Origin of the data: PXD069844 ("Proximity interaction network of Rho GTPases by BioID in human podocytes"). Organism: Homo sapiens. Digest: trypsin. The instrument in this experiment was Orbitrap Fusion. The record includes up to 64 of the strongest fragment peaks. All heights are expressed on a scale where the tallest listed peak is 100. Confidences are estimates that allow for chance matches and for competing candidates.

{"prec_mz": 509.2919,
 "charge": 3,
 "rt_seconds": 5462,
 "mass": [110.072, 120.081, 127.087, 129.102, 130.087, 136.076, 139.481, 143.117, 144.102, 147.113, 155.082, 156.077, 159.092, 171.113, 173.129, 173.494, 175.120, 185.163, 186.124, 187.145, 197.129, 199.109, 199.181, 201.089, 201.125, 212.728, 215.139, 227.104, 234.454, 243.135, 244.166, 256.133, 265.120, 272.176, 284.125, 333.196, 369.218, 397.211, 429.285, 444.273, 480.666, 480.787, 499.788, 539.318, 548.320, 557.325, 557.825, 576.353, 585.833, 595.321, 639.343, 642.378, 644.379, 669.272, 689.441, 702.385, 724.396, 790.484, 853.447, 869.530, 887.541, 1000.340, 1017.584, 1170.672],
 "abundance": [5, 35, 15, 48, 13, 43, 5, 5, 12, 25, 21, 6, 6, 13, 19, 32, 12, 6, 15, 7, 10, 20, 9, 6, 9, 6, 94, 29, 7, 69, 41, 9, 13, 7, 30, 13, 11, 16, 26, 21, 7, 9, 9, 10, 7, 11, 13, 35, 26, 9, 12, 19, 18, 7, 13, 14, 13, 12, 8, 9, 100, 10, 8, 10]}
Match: IEIGPEPTLFGKPK, 0.99
Explained intensity: 72% | Bonds covered: 10 of 13 | Protein: Phosphatidylinositide phosphatase SAC2 (INPP5F, Q9Y2H2) | Residues: 675-688 | Protein's organism: Homo sapiens | Residues whose order the peaks leave open: I1-E2, P5-E6, G11-K12
Assigned peaks: 120.081: imm(F), 127.087: int(GP-CO), 129.102: y1-H2O, 130.087: y1-NH3, 143.117: int(IG-CO), 147.113: y1, 155.082: int(GP), 171.113: int(IG), 186.124: int(GK), 199.109: int(PT), 215.139: a2, 227.104: int(PE), 243.135: b2, 244.166: y2, 284.125: int(GPE), 333.196: int(FGK), 397.211: int(EIGP), 429.285: y4, 444.273: y8++, 499.788: y9-H2O++, 548.320: y10-H2O++, 557.325: y10++, 557.825: y10++ M+1, 576.353: y5, 585.833: y11++, 639.343: b6, 642.378: y12++, 644.379: int(PTLFGK), 689.441: y6, 790.484: y7, 869.530: y8-H2O, 887.541: y8, 1170.672: y11